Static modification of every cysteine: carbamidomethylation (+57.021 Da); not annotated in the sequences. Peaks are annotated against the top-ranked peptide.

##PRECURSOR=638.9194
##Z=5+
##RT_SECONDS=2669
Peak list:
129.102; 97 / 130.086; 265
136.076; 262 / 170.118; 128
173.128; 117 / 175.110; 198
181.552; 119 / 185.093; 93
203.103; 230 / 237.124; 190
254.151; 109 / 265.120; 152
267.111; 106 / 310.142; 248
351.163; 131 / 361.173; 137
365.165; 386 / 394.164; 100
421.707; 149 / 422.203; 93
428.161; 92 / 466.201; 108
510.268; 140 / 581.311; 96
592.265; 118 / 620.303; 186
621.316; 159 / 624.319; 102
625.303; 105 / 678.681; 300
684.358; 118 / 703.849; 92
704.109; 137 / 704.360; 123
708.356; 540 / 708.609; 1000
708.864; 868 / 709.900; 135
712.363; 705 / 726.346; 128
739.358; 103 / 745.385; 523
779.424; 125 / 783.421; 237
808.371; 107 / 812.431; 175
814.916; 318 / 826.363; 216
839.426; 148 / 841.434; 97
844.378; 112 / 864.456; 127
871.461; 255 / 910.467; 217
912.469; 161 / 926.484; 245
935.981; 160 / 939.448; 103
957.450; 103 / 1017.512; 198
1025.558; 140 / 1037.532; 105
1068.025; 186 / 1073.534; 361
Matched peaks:
129.102,y1-H2O
130.086,y1-NH3
136.076,immonium Y
175.110,a2
185.093,b2-H2O
203.103,b2
310.142,int PPD
361.173,b4
394.164,int TYE
581.311,y15^3
624.319,y16^3
678.681,y17^3
712.363,y18^3
745.385,y19^3
814.916,y14^2
826.363,b9-H2O
844.378,b9
871.461,y15^2
935.981,y16^2
939.448,b10-H2O
957.450,b10
1017.512,y17^2
1068.025,y18^2
Rank 1: TTGTPPDSSLVTYELHSRPEQDKFSQAAK (0.90)
Chemical formula: C138H216N38O49
Calculated monoisotopic mass: 3189.5578 Da
Matched intensity: 38%
Order not fixed by the main ion series: G3-T4, P5-S9, H16-K29
Probably co-isolated: HEMPPHIYAITDTAYR (3+), giving b2 267.111, y4 510.268, y6 726.346, y7 839.426, y8 910.467, y9 1073.534

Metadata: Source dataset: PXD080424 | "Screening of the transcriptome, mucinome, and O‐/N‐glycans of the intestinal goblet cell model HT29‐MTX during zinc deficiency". Organism of origin: Homo sapiens. Enzymatic digestion was performed using trypsin. MS/MS on Orbitrap Eclipse, fragmentation by HCD.